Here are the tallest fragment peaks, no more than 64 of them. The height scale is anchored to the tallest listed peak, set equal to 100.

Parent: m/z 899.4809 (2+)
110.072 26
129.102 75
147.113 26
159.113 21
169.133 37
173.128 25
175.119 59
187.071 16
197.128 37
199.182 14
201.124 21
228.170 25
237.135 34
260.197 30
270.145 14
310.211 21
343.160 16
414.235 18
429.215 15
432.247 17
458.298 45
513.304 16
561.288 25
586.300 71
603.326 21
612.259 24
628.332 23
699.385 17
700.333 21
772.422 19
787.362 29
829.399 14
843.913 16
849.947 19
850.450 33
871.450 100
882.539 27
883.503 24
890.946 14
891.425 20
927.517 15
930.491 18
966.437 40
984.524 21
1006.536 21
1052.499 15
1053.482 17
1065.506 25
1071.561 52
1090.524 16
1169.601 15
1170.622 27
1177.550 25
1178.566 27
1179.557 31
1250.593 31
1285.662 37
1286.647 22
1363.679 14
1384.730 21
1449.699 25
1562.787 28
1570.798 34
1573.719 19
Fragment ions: 129.102 = y1-H2O; 147.113 = y1; 228.170 = b2; 260.197 = y2; 343.160 = int(NVE); 414.235 = b4; 432.247 = y4; 513.304 = b5; 561.288 = y5; 612.259 = int(PNVEGD); 628.332 = b6; 849.947 = y16²⁺; 850.450 = y16²⁺ M+1; 871.450 = y8; 927.517 = b9; 984.524 = y9; 1071.561 = y10; 1170.622 = y11; 1285.662 = y12; 1384.730 = y13; 1570.798 = y15
Interpretation: VKGEVDVSLPNVEGDLK
Confidence: very high
Formula: C78H132N20O28; Theoretical neutral mass: 1796.9520 Da; Precursor mass error: -2.6 ppm; Share of listed intensity explained: 38%; Backbone bonds with an ion: 12 of 16; Protein: AHNAK nucleoprotein (AHNAK, A0A3Q1NE82); Protein positions: 3029-3045; Precursor neutral mass: 1796.947 Da

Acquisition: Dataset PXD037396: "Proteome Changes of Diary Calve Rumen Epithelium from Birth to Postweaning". Biological source: Bos taurus. Recorded for this sample: strain: Holstein; material: rumen epithelium. The protein sample was treated with trypsin for digestion. Data were collected with HCD fragmentation on Q Exactive HF.